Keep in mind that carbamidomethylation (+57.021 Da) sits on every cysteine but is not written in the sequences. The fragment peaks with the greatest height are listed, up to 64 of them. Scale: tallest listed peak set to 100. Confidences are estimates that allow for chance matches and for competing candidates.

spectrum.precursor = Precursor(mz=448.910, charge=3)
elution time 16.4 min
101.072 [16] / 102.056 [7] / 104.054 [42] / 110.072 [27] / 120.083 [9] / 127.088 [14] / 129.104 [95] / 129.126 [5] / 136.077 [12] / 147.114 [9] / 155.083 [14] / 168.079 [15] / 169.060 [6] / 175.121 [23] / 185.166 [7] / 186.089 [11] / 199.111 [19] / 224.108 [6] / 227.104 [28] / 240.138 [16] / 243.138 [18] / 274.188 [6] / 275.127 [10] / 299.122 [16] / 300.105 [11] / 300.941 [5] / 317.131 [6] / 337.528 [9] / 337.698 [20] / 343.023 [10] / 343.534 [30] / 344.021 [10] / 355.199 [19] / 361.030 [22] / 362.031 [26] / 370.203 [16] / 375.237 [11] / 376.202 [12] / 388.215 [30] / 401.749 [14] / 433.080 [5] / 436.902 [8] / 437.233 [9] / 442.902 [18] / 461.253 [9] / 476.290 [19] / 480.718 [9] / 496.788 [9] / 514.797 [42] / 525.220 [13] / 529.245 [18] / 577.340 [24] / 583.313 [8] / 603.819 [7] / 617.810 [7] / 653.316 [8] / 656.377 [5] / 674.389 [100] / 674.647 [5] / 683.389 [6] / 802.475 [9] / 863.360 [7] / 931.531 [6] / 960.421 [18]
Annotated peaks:
y1 +R: 175.121
y2 +V: 274.188
y3 +T: 375.237
y4 +T: 476.290
y5 +T: 577.340
y6 +P: 674.389
y6++: 337.698
y7 +K: 802.475
y7++: 401.749
y8 +E: 931.531
y9++ +P: 514.797
y9+++: 343.534
b2 +QG: 186.089
b3 +M: 317.131
y6-H2O: 656.377
b2-H2O: 168.079
b2-NH3: 169.060
b3-H2O: 299.122
b3-NH3: 300.105
b5-H2O: 525.220
b6-H2O: 653.316
a1: 101.072
precursor-H2O+++: 442.902
int(PT): 199.111
int(PE): 227.104
int(PEK): 355.199
immonium E: 102.056
immonium M: 104.054
Shortlist:
#1 QGMPEKPTTTVR	99%
Mods: none
Molecular formula: C56H97N17O19S
Monoisotopic mass: 1343.6867 Da
Share of listed intensity explained: 52%
Cleavages seen: 10 of 11
Organism: Homo sapiens
Neutral mass: 1343.708 Da
Order taken from the database: Q1-G2

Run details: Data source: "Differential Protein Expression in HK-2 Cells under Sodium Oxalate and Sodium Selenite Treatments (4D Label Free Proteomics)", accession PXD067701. The origin of the sample is Homo sapiens. Recorded for this sample: strain: HK-2; material: cells; treatment: sodium oxalate. The digest was prepared with trypsin. Spectra from Q Exactive, fragmentation method HCD.